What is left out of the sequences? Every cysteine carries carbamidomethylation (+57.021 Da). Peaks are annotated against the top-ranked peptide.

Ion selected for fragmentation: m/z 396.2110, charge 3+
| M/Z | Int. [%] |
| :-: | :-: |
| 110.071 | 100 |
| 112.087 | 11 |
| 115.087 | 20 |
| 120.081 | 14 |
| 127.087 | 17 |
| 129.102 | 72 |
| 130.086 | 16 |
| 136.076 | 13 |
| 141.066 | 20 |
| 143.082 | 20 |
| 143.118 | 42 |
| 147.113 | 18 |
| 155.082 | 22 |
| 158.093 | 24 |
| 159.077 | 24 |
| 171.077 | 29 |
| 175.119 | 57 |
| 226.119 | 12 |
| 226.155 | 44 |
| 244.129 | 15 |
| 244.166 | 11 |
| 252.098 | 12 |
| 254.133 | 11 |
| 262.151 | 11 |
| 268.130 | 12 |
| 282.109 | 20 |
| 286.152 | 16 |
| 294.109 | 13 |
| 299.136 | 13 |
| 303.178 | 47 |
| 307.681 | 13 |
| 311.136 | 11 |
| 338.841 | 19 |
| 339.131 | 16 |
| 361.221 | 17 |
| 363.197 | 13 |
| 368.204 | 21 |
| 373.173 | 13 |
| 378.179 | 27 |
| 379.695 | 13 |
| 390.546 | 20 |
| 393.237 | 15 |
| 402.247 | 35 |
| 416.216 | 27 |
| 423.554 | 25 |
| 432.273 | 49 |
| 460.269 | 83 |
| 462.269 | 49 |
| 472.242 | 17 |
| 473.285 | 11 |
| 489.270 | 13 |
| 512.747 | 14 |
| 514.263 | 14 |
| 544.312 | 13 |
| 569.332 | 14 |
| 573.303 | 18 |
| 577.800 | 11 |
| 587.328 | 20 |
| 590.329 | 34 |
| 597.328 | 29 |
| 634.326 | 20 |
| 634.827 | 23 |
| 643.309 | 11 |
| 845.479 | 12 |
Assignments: {"y(1)+": 175.119, "y(2)+": 303.178, "y(3)+": 402.247, "y(4)+": 473.285, "y(5)+": 587.328, "b(2)+": 244.129, "b(3)+": 373.173, "b(4)+": 472.242, "y(1)-NH3+": 158.093, "y(2)-NH3+": 286.152, "b(2)-H2O+": 226.119, "imm(R-NH3)": 112.087}
Match: KDEVQNAVQR
Posterior probability: 99%
Other candidates: none in contention
Modifications: none
Calculated mass: 1185.6102 Da
Mass error: +0.8 ppm
Bonds covered: 8 of 9
Protein: Collagen alpha-3(VI) chain (COL6A3, P12111)
Protein's organism: Homo sapiens
Termini: one end was not made by the enzyme
Residues whose order the peaks leave open: K1-D2

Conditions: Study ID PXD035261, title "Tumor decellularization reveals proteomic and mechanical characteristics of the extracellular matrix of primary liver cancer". The material is from Homo sapiens. The peptides come from proteins digested with trypsin. Mass spectrometer: Orbitrap Fusion Lumos. Fragmentation method: HCD.